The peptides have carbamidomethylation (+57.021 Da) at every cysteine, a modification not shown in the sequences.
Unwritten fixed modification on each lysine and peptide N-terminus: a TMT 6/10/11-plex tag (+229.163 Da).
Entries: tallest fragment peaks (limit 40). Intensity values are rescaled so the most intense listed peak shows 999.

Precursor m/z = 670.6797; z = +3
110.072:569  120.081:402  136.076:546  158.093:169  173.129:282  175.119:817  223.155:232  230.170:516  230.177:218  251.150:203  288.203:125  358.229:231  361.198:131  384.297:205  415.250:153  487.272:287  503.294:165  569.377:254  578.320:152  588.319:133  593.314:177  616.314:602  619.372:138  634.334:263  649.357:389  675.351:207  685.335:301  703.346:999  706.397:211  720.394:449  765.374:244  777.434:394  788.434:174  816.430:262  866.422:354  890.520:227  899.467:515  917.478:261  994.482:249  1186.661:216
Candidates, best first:
- QEESITVQTMMNTLR | 99%
Modifications: only the fixed ones | Calculated monoisotopic mass: 2009.0125 Da | Bonds covered: 13 of 14 | Organism: Homo sapiens | Order taken from the database: N12-T13
Fragment assignments:
y1-NH3: 158.093
y1: 175.119
whole tag: 230.170
y2: 288.203
b1: 358.229
b2: 487.272
y4: 503.294
a3: 588.319
b3: 616.314
y5: 634.334
a4: 675.351
b4-H2O: 685.335
b4: 703.346
y6: 765.374
a5: 788.434
b5: 816.430
y7: 866.422
b6-H2O: 899.467
b6: 917.478
y8: 994.482

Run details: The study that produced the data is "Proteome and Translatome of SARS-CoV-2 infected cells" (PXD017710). Species sampled: Homo sapiens. Experimental condition: run type: fraction series; material: cells; fraction: 5. Protease: trypsin. The instrument was Q Exactive HF, and the fragmentation method was HCD.